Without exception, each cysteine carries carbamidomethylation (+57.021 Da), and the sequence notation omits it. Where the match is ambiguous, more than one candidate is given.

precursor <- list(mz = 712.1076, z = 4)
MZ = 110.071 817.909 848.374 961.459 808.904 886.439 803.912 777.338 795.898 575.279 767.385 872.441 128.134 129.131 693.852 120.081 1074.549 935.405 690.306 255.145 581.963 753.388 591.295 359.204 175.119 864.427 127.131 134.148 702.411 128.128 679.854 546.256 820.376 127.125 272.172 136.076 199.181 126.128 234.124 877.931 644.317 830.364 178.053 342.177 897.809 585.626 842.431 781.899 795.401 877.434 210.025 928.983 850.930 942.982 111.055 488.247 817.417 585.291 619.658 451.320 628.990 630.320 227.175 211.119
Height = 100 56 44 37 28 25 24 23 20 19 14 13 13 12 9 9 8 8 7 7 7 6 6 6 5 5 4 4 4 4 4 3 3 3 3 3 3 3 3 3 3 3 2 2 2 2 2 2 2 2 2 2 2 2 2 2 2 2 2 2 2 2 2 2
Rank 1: NFLRCEDRPVVFTHLLASDSESPR (very high)
Molecular formula: C123H193N37O39S; Calculated monoisotopic mass: 2844.3977 Da; Precursor error: +1.3 ppm; Explained intensity: 73%; From protein: UPF0598 protein C8orf82 homolog (Q8VE95); Location: 105-128; Order not fixed by the main ion series: N1-E6, P9-V10
Assignments: 110.071 (immonium H); 817.909 (b13^2); 848.374 (y8); 961.459 (y9); 808.904 (b13-H2O^2); 886.439 (b14^2); 777.338 (y7); 575.279 (y5); 767.385 (b12^2); 693.852 (b11^2); 120.081 (immonium F); 1074.549 (y10); 935.405 (b7); 690.306 (y6); 255.145 (y2-NH3); 591.295 (b14^3); 359.204 (y3); 175.119 (y1); 546.256 (b8^2); 820.376 (b6); 272.172 (y2); 199.181 (internal-LL-CO); 234.124 (a2); 877.931 (b14-NH3^2); 644.317 (b10^2); 830.364 (y8-H2O); 342.177 (y3-NH3); 877.434 (b14-H2O^2); 942.982 (b15^2); 488.247 (y4); 628.990 (b15^3); 227.175 (internal-LL)

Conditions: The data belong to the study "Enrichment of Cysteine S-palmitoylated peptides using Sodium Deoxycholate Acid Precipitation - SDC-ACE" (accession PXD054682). The study's record names Acyrthosiphon pisum and Mus musculus. Sample conditions: material: tissue membrane protein fraction (pooled TMT mix of six tissues); tmt channels: kidney, heart, brain, liver, brown adipose tissue, white adipose tissue (2 replicates each), tissue mixture; extract: SDC-ACE enriched de-palmitoylated peptides; method: TMTpro labelling, high pH RP fractionation, Orbitrap Exploris 480, HCD; fraction: high pH fraction 03. Proteins were proteolysed with trypsin. Note that fragmentation was by HCD.